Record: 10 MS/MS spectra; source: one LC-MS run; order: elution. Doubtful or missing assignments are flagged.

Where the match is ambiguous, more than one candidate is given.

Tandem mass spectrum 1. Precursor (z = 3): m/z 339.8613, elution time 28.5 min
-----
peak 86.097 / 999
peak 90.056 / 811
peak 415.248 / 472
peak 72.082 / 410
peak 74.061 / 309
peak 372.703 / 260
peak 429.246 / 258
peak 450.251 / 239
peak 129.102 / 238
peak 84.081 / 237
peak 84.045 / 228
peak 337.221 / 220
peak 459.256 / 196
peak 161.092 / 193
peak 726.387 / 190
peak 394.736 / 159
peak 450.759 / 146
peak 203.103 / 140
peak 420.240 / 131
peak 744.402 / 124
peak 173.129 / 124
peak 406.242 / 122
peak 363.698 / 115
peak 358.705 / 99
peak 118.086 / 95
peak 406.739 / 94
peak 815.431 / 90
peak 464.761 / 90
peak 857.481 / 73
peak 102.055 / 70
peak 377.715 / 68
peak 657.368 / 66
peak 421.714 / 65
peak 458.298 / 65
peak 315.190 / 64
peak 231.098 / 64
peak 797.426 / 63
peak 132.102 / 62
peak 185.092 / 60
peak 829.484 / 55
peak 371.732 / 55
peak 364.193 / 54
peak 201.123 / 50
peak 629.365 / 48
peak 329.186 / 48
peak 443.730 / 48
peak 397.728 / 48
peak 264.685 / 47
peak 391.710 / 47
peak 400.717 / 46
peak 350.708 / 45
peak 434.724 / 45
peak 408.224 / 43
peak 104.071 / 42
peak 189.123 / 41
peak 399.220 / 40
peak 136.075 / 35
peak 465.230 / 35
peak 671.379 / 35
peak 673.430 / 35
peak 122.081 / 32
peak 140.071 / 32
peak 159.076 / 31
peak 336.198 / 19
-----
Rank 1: KERSGVSLAA, probable, 90%
Modified residues: none
Peak annotations:
  86.097 imm L/I
  90.056 y1
  72.082 imm V
  372.703 b7 2+
  429.246 b8 2+
  84.081 imm K-NH3
  84.045 imm E-H2O
  161.092 y2
  726.387 b7-H2O
  420.240 b8-H2O 2+
  744.402 b7
  173.129 internal-SL-CO
  363.698 b7-H2O 2+
  464.761 b9 2+
  857.481 b8
  102.055 imm E
  657.368 b6
  829.484 a8
  364.193 b7-NH3 2+
  201.123 internal-SL
  329.186 b6 2+

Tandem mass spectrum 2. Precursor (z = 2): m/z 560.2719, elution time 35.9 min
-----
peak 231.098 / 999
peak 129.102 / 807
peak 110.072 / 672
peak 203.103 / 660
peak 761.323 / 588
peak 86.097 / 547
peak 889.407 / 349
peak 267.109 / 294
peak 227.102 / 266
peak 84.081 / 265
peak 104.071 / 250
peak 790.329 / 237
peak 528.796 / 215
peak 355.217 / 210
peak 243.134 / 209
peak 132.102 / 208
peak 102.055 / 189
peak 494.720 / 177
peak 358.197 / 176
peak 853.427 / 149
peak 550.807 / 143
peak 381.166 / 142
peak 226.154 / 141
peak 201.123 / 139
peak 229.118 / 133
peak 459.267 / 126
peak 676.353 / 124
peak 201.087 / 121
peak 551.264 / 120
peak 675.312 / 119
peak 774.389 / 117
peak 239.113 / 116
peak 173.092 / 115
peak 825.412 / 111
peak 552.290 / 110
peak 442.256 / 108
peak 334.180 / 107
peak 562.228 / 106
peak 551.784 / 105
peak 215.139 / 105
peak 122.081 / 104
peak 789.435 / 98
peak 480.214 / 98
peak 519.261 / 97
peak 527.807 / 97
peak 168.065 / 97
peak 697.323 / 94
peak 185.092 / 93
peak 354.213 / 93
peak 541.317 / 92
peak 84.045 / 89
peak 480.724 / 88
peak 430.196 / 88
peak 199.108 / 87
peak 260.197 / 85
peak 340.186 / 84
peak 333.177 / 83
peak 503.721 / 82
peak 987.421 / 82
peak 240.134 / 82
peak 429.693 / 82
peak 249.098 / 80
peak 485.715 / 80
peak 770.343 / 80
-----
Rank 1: HEFSKTEEL, probable, 90%
Modified residues: none
Peak annotations:
  110.072 imm H
  86.097 imm L/I
  267.109 b2
  84.081 imm K-NH3
  243.134 y2-H2O
  132.102 y1
  102.055 imm E
  494.720 b8 2+
  853.427 y7
  551.264 precursor-H2O 2+
  239.113 a2
  84.045 imm E-H2O
  430.196 b7 2+
  249.098 b2-H2O
  485.715 b8-H2O 2+

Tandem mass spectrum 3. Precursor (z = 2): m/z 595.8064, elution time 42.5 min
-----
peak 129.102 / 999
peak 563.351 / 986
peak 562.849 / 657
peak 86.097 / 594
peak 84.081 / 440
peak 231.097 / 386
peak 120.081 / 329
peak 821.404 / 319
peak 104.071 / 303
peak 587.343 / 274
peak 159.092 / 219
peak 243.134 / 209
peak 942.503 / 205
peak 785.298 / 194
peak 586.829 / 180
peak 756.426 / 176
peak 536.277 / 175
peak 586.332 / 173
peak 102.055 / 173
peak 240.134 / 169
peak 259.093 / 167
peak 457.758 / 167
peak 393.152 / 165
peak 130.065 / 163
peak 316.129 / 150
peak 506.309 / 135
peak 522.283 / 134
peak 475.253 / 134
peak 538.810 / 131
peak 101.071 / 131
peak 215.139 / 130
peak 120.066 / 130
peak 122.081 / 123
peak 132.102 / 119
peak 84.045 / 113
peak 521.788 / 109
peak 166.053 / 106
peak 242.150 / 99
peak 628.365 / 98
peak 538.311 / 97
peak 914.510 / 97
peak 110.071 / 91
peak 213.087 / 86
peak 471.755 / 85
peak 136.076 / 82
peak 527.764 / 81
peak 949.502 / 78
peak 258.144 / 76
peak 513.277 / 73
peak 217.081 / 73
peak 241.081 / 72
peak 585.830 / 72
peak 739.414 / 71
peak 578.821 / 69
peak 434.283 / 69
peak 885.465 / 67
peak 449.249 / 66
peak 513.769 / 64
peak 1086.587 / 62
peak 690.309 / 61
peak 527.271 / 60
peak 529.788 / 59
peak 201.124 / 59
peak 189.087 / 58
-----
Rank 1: KEKEIQWET, secure, 99%
Modified residues: none
Peak annotations:
  86.097 imm L/I
  84.081 imm K-NH3
  231.097 y2-H2O
  159.092 imm W
  942.503 b7
  756.426 b6
  536.277 b8 2+
  102.055 y1-H2O
  240.134 b2-H2O
  101.071 imm Q
  120.066 y1
  84.045 imm E-H2O
  628.365 b5
  914.510 a7
  471.755 b7 2+
  527.764 b8-NH3 2+
  258.144 b2
  527.271 b8-H2O 2+

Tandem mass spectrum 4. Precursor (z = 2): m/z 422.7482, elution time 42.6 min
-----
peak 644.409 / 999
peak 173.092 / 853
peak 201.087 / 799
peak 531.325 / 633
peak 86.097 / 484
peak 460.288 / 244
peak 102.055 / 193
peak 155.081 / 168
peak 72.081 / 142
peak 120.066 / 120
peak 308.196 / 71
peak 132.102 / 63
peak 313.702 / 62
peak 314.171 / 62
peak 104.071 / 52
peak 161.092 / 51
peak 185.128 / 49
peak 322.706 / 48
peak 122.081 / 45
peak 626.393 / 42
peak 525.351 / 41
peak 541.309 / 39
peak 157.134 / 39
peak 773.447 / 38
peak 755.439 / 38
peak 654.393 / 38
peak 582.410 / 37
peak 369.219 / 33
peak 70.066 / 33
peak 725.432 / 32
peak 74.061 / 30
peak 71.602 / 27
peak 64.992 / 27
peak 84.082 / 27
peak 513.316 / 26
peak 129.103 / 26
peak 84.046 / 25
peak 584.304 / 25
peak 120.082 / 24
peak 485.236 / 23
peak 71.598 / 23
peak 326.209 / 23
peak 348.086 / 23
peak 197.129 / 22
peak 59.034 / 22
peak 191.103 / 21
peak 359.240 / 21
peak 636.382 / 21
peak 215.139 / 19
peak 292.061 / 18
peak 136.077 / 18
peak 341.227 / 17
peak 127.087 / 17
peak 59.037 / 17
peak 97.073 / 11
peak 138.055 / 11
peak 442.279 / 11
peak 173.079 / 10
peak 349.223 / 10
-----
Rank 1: AELARIAT, secure, 99%
Modified residues: none
Peak annotations:
  644.409 y6
  173.092 a2
  201.087 b2
  531.325 y5
  86.097 imm L/I
  460.288 y4
  102.055 y1-H2O
  120.066 y1
  313.702 y6-H2O 2+
  314.171 b3
  185.128 internal-LA
  322.706 y6 2+
  626.393 y6-H2O
  541.309 b5
  157.134 internal-LA-CO
  773.447 y7
  755.439 y7-H2O
  654.393 b6
  725.432 b7
  74.061 imm T
  513.316 y5-H2O
  84.046 imm E-H2O
  191.103 y2
  636.382 b6-H2O
  341.227 internal-LAR
  442.279 y4-H2O

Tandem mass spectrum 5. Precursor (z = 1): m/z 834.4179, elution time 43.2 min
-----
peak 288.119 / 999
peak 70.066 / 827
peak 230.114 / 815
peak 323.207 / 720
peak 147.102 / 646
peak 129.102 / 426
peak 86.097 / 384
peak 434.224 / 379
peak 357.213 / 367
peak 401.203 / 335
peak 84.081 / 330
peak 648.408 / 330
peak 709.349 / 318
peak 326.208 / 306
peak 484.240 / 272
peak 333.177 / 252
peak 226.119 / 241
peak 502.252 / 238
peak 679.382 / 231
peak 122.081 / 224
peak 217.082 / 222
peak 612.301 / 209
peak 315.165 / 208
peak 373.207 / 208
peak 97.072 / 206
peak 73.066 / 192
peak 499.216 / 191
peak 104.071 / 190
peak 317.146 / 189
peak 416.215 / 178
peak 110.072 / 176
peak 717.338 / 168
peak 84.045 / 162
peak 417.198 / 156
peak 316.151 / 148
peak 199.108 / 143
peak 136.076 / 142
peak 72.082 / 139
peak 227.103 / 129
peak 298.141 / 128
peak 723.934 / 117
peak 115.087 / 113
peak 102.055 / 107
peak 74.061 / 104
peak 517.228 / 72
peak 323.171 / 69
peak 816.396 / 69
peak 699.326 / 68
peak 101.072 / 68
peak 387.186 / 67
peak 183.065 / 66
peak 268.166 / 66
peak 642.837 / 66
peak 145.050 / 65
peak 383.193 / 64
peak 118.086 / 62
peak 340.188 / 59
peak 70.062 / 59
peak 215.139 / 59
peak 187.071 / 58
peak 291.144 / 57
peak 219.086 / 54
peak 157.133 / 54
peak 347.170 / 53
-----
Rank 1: SEAITQSV, secure, 99%
Modified residues: none
Peak annotations:
  288.119 b3
  86.097 imm L/I
  434.224 y4
  401.203 b4
  484.240 b5-H2O
  333.177 y3
  502.252 b5
  217.082 b2
  612.301 b6-H2O
  315.165 y3-H2O
  373.207 a4
  317.146 internal-TQS
  416.215 y4-H2O
  717.338 b7
  84.045 imm E-H2O
  417.198 y4-NH3
  72.082 imm V
  102.055 imm E
  74.061 imm T
  699.326 b7-H2O
  101.072 imm Q
  383.193 b4-H2O
  118.086 y1

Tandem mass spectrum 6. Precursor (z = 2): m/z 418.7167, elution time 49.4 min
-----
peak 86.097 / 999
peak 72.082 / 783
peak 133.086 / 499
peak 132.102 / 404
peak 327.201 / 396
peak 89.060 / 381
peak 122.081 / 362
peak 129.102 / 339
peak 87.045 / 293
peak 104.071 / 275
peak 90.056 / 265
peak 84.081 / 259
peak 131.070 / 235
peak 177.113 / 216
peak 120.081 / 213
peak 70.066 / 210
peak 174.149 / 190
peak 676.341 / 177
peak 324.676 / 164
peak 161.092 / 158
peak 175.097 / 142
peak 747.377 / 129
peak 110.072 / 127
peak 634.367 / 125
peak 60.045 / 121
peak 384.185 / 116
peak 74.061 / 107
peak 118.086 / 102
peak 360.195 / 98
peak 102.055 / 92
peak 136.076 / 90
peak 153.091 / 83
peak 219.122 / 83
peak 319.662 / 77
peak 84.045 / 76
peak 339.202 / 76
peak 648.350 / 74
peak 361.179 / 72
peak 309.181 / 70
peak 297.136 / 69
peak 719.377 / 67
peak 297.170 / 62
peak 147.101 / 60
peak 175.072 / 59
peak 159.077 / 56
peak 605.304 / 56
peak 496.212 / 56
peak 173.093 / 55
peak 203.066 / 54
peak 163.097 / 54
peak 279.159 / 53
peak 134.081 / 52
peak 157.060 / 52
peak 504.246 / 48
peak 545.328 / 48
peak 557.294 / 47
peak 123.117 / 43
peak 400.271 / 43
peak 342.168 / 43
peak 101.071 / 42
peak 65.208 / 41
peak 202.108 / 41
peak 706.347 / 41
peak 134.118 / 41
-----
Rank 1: SDLRGFAA, favoured, 65%
Peak annotations:
  86.097 imm L/I
  90.056 y1
  120.081 imm F
  676.341 b6
  161.092 y2
  747.377 b7
  634.367 y6
  60.045 a1
  648.350 a6
  175.072 a2
  203.066 b2

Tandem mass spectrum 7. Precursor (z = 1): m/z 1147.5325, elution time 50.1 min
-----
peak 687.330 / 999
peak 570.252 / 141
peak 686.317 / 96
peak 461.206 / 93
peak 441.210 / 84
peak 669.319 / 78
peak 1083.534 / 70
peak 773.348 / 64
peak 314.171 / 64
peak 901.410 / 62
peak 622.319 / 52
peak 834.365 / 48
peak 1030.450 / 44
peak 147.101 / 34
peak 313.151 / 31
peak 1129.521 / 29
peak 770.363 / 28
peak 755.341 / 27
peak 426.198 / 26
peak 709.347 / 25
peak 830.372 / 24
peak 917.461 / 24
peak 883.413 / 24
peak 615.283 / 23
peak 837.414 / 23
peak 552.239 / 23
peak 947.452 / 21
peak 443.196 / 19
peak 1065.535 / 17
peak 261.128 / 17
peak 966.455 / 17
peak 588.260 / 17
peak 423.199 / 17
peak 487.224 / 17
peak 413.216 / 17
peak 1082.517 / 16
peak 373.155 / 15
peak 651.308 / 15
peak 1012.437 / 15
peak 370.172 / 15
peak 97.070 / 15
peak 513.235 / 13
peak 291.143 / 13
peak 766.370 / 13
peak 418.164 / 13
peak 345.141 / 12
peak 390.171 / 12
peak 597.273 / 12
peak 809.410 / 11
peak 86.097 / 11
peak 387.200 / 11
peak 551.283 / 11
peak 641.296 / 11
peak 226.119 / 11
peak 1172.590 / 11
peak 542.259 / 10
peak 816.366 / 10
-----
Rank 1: AELM(ox)PGASGAEV, secure, 99%
Modified residues: oxidation on M4
Peak annotations:
  687.330 y8
  686.317 b7
  461.206 b4
  441.210 internal-PGASGA
  669.319 y8-H2O
  1083.534 precursor-CH4SO
  773.348 b8
  314.171 b3
  901.410 b10
  622.319 b7-CH4SO
  834.365 y9
  1030.450 b11
  313.151 internal-PGAS
  1129.521 precursor-H2O
  770.363 y9-CH4SO
  755.341 b8-H2O
  709.347 b8-CH4SO
  830.372 b9
  615.283 b6
  837.414 b10-CH4SO
  947.452 y10
  261.128 internal-LM(ox)
  966.455 b11-CH4SO
  487.224 internal-ELM(ox)P
  373.155 internal-M(ox)PGA
  1012.437 b11-H2O
  370.172 internal-PGASG
  766.370 b9-CH4SO
  345.141 internal-SGAE
  390.171 internal-ELM(ox)
  597.273 b6-H2O
  86.097 imm L/I
  551.283 b6-CH4SO
  226.119 internal-PGA

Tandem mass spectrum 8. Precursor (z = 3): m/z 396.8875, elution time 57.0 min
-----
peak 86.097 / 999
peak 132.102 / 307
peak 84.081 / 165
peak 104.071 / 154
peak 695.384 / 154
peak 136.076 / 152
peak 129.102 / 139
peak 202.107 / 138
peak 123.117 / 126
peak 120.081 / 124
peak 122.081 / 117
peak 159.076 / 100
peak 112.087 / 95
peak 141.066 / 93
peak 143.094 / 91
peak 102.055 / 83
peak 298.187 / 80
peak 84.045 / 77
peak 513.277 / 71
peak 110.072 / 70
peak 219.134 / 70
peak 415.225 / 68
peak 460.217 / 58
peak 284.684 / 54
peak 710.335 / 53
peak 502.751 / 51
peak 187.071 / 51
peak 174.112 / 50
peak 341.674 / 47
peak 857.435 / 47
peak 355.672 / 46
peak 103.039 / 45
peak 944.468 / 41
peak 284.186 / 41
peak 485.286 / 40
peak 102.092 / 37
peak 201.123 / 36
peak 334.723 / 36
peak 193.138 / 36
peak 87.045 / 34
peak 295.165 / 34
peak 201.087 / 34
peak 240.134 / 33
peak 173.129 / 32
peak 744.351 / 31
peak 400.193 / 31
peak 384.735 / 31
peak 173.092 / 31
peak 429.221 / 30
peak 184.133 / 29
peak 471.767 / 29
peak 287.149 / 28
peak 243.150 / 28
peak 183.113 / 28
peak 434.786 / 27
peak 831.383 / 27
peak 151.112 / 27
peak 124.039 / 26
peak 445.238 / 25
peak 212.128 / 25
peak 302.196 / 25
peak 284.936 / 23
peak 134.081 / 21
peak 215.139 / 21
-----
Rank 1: KEKNDEILSL, probable, 90%
Modified residues: none
Peak annotations:
  86.097 imm L/I
  132.102 y1
  84.081 imm K-NH3
  102.055 imm E
  84.045 imm E-H2O
  219.134 y2
  857.435 b7
  201.123 y2-H2O
  240.134 b2-H2O
  744.351 b6
  429.221 b7 2+

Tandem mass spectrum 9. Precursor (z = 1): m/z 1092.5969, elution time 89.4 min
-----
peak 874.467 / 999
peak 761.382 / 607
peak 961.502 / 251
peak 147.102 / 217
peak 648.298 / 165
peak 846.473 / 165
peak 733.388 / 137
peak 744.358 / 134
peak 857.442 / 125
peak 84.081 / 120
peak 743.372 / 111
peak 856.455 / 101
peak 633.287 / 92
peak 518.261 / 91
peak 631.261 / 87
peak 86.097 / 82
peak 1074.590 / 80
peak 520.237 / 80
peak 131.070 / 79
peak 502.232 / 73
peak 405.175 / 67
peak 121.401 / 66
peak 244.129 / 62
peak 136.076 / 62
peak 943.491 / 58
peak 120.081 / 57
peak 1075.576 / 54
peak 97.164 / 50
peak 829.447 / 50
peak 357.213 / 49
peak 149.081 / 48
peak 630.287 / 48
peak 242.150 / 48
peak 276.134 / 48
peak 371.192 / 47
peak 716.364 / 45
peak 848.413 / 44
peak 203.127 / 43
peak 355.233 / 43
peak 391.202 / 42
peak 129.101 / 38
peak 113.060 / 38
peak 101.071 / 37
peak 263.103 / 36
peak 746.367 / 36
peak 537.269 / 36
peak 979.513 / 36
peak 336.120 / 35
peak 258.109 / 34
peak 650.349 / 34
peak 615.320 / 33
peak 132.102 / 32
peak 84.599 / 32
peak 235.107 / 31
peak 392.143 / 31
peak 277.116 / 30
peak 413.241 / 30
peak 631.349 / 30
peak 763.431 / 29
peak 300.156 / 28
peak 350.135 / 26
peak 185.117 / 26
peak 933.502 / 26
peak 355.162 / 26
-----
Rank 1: KDFEQLISI, secure, 99%
Modified residues: none
Peak annotations:
  874.467 b7
  761.382 b6
  961.502 b8
  648.298 b5
  846.473 a7
  733.388 a6
  744.358 b6-NH3
  857.442 b7-NH3
  84.081 imm K-NH3
  743.372 b6-H2O
  856.455 b7-H2O
  518.261 internal-FEQL
  86.097 imm L/I
  1074.590 precursor-H2O
  520.237 b4
  502.232 b4-H2O
  405.175 internal-FEQ
  244.129 b2
  943.491 b8-H2O
  120.081 imm F
  1075.576 precursor-NH3
  630.287 b5-H2O
  242.150 internal-QL
  371.192 internal-EQL
  355.233 internal-QLI
  391.202 b3
  101.071 imm Q
  263.103 internal-DF
  258.109 internal-EQ
  132.102 y1
  235.107 internal-DF-CO
  392.143 internal-DFE
  277.116 internal-FE
  933.502 a8

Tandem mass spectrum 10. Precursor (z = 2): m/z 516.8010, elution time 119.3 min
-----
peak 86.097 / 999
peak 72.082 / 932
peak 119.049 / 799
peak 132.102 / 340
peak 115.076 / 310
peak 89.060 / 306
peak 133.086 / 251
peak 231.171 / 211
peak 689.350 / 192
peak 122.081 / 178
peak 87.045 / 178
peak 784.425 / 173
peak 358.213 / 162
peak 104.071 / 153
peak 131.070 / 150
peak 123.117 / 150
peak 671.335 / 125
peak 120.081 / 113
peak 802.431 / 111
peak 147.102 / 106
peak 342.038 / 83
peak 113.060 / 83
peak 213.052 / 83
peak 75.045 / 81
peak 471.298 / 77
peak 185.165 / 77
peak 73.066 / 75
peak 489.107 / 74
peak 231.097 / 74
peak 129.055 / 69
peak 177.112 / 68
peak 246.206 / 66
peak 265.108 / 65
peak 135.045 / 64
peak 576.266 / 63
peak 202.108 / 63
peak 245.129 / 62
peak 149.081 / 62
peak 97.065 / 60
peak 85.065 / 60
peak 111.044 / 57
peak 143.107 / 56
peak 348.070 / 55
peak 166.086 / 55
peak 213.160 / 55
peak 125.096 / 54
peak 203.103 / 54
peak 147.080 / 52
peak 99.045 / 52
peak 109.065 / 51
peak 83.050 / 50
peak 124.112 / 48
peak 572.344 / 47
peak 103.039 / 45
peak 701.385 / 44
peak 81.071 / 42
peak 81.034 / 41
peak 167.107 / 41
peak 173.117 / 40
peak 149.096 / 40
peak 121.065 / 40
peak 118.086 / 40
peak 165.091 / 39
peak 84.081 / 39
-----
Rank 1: TETPFLLVL, secure, 98%
Modified residues: none
Peak annotations:
  86.097 imm L/I
  72.082 imm V
  132.102 y1
  231.171 y2
  689.350 b6
  784.425 b7-H2O
  358.213 internal-PFL
  671.335 b6-H2O
  120.081 imm F
  802.431 b7
  471.298 internal-PFLL
  231.097 b2
  576.266 b5
  213.160 y2-H2O
  203.103 a2

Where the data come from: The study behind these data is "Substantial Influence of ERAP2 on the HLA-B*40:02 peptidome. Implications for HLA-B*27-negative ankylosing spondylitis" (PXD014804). Sample species: Homo sapiens. Peptides analyzed as is, no protease digest. Fragmentation was carried out by HCD, with Q Exactive as the instrument.